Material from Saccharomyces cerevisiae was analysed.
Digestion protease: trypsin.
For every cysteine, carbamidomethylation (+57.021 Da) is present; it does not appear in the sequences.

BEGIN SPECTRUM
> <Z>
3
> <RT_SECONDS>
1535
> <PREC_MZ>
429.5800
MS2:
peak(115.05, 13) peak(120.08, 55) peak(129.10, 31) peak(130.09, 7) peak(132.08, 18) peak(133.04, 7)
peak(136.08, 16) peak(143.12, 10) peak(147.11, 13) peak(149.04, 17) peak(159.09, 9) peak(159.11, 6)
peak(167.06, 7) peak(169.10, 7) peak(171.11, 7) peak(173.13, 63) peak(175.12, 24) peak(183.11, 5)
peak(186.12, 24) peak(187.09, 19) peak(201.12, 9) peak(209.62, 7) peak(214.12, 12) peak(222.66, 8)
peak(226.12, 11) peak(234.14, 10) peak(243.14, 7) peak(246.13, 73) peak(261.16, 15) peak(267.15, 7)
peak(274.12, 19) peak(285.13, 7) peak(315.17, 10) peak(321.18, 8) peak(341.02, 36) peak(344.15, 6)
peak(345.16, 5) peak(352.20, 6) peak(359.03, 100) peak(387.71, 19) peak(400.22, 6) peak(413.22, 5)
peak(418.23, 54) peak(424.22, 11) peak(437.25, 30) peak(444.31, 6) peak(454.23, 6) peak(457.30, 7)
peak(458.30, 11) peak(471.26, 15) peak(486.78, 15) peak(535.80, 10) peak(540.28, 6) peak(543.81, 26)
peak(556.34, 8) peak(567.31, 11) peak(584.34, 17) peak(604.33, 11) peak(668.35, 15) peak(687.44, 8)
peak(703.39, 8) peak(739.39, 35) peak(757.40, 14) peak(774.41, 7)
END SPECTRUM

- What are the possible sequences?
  {"KNDIIVSVPSSK": "99%"}

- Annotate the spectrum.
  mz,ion
147.11,y1
234.14,y2
321.18,y3
418.23,y4
209.62,y4(2+)
604.33,y6
703.39,y7
352.20,y7(2+)
243.14,b2
471.26,b4
584.34,b5
129.10,y1-H2O
130.09,y1-NH3
400.22,y4-H2O
226.12,b2-NH3
454.23,b4-NH3
567.31,b5-NH3
556.34,a5

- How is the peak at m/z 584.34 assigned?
  m/z 584.34 is assigned as b5, that is, the first 5 residues (KNDII), charge 1+.

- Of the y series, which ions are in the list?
  y1, y2, y3, y4, y6 and y7.

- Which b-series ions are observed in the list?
  b2, b4 and b5.